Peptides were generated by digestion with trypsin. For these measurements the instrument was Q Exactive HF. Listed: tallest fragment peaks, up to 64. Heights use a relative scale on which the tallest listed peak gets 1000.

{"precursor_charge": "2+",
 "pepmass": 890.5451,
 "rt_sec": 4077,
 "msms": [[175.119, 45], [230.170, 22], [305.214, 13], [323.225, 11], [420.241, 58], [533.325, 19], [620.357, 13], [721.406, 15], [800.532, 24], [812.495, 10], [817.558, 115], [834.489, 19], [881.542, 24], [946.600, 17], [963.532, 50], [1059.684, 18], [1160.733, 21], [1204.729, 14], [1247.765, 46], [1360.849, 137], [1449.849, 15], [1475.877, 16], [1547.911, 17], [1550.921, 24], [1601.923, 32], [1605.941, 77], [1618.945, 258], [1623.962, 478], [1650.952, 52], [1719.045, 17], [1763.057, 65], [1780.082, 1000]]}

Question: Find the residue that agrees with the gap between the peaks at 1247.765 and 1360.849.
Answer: The gap equals 113.084 and corresponds to leucine or isoleucine (L/I), which has a residue mass of 113.084.

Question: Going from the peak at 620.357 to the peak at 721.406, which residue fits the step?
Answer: Delta = 101.049; match: threonine (T) (residue mass 101.048).

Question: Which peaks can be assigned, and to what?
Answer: 175.119 is y1 +R; 817.558 is y4 +PLK(tmtpro); 946.600 is y5 +E; 1059.684 is y6 +L; 1160.733 is y7 +T; 1247.765 is y8 +S; 1360.849 is y9 +I; 420.241 is b1 +(tmtpro)-D; 533.325 is b2 +I; 620.357 is b3 +S; 721.406 is b4 +T; 834.489 is b5 +L; 963.532 is b6 +E; 800.532 is y4-NH3; 881.542 is precursor-H2O 2+; 1780.082 is precursor; 305.214 is tag ion

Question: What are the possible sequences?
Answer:
  (tmtpro)-DISTLEPLK(tmtpro)R | 99%